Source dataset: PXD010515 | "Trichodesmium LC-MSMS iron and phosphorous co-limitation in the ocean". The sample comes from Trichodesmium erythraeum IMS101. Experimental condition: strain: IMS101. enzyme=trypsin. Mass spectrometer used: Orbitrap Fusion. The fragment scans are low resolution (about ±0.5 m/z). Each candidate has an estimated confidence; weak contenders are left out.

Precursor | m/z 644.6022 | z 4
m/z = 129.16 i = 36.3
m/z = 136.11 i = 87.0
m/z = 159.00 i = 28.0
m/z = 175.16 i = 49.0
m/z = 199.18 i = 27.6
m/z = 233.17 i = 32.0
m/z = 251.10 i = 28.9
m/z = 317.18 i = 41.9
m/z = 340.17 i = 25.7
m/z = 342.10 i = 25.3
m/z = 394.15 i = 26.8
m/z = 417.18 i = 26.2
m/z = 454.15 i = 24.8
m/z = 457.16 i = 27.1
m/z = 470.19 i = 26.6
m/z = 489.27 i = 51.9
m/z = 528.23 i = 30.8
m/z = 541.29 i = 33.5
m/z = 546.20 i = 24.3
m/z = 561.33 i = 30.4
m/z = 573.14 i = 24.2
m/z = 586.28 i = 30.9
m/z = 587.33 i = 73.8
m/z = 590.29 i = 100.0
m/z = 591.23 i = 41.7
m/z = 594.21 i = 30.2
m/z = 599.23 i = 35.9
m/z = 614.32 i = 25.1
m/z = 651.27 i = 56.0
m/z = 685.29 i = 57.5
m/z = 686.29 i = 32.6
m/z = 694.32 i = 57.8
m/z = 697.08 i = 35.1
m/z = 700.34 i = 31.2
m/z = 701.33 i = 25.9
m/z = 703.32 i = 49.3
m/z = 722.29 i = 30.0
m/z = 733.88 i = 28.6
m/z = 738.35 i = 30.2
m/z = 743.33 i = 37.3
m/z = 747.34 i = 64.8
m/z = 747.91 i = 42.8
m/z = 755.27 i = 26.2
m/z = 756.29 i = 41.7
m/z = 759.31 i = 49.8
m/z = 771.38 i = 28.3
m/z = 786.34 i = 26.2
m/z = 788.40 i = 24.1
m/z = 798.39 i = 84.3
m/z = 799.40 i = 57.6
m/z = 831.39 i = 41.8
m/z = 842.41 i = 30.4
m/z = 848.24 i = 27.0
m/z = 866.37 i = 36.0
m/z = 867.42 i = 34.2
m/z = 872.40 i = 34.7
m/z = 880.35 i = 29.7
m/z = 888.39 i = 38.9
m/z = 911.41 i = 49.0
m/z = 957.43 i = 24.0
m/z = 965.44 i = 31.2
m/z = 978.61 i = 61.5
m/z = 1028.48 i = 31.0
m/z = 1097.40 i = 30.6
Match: KLVEAGKIDPEETTVVYITGN[Deamidated]GLK, 90%
Theoretical neutral mass: 2574.3792 Da
Intensity explained: 23%
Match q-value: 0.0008
Organism: Trichodesmium erythraeum
Peaks accounted for:
  590.29 y6
  136.11 imm. Y
  489.27 y5
  703.32 y7
  317.18 y3
  591.23 y6 M+1
  756.29 b14^2
  866.37 y8
  541.29 b5
  965.44 y9
  159.00 y3^2
  470.19 b4